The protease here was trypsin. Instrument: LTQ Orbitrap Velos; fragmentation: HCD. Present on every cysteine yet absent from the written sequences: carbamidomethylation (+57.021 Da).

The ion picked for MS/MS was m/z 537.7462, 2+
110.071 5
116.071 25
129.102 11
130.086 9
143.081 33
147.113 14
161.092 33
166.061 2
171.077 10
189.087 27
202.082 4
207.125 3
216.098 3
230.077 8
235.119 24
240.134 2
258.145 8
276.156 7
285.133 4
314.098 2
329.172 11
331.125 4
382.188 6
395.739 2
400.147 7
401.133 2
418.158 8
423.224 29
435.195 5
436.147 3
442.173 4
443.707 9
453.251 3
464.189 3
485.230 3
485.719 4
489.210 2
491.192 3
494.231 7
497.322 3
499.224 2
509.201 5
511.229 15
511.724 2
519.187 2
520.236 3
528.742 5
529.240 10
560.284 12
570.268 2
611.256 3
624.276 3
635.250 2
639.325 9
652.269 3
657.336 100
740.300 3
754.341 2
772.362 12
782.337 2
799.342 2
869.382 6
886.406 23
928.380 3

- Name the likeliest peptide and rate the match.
  STNDPHFEK
Confidence: near certain, 99%

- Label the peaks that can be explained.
  657.34: y5 | 161.09: a2 | 423.22: y3 | 189.09: b2 | 235.12: PH internal | 886.41: y7 | 511.23: PHFE internal | 147.11: y1 | 560.28: y4 | 772.36: y6 | 129.10: y1-H2O | 329.17: y5++ | 171.08: b2-H2O | 130.09: y1-NH3 | 639.33: y5-H2O | 443.71: y7++ | 230.08: ND internal | 258.15: y2-H2O | 418.16: b4 | 494.23: y8++ | 400.15: b4-H2O | 276.16: y2 | 382.19: PHF internal | 869.38: y7-NH3 | 435.20: y7-NH3++ | 528.74: p-H2O++ | 110.07: Imm-H | 331.13: TND internal | 485.72: y8-NH3++ | 285.13: HF internal | 202.08: ND-CO internal | 216.10: TN internal | 652.27: b6 | 485.23: y8-H2O++ | 207.13: PH-CO internal | 928.38: b8 | 624.28: a6 | 464.19: NDPH internal | 401.13: b4-NH3 | 799.34: b7

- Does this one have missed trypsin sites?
  None were missed.